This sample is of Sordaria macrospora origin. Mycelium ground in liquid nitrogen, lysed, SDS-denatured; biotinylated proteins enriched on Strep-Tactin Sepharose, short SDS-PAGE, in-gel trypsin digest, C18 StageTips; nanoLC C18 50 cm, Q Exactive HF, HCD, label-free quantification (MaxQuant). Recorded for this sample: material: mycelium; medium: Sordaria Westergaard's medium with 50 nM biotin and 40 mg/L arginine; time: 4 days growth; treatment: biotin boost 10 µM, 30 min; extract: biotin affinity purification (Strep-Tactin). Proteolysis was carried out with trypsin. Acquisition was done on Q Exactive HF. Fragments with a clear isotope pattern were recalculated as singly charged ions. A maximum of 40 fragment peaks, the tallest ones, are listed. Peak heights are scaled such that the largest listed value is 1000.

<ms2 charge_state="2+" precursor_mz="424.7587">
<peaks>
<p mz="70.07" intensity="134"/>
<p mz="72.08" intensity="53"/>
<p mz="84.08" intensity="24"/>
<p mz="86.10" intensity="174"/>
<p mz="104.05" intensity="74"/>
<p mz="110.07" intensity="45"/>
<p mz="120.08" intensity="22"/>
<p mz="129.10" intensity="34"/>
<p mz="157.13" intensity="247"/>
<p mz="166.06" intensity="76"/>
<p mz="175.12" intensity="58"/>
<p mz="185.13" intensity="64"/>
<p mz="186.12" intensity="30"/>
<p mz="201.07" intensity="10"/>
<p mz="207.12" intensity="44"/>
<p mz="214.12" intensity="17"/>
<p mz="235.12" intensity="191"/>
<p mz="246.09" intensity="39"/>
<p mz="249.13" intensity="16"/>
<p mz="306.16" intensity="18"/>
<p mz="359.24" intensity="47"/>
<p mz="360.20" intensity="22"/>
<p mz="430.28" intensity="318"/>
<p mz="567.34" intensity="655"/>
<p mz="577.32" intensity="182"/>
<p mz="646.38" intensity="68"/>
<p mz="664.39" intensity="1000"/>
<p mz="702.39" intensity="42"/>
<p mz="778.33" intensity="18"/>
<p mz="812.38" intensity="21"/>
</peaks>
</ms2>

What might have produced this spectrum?
ALPHAIAR (99%)

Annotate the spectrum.
175.12: y1
359.24: y3
430.28: y4
567.34: y5
664.39: y6
185.13: b2
157.13: a2
207.12: int(PH-CO)
235.12: int(PH)
306.16: int(PHA)
70.07: immonium P
86.10: immonium L/I
110.07: immonium H

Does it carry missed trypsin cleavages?
No site was missed.

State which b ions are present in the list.
b2.

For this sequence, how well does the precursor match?
We calculate m/z 424.7587, so the error is 0.0 ppm.

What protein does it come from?
Actin (SMACR_04416, A0A8S8ZT67), residues 170 to 177; it is shared, with other genes numbering 1.